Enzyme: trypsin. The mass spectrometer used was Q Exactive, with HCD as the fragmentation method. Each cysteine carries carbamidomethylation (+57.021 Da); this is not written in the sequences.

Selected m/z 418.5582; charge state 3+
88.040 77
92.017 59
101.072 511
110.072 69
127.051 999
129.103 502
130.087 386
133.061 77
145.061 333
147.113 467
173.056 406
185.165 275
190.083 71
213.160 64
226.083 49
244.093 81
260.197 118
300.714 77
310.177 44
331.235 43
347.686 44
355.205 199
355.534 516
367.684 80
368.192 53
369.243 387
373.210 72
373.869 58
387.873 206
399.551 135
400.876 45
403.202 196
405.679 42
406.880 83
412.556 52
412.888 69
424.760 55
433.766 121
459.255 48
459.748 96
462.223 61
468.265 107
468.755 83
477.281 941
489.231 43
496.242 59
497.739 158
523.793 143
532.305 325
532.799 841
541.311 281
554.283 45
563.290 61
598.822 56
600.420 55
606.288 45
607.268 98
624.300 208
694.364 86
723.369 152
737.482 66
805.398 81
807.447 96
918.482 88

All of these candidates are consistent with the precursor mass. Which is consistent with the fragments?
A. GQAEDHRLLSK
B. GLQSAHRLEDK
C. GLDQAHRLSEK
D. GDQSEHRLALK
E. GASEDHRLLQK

(D)

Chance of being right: 99%
Peak annotations: 477.281 y8++, 532.799 y9-NH3++, 101.072 immonium Q, 129.103 y1-H2O, 147.113 y1, 173.056 b2, 369.243 y6++, 130.087 y1-NH3, 145.061 a2, 532.305 y9-H2O++, 541.311 y9++, 497.739 b9++, 399.551 y10+++, 433.766 y7++, 260.197 y2, 244.093 int. DQ, 300.714 y5++, 88.040 immonium D, 110.072 immonium H, 412.888 prec-NH3+++, 737.482 y6, 462.223 b8++, 598.822 y10++, 600.420 y5, 424.760 y7-H2O++, 412.556 prec-H2O+++, 554.283 b10++, 489.231 b9-NH3++, 331.235 y3, 405.679 b7++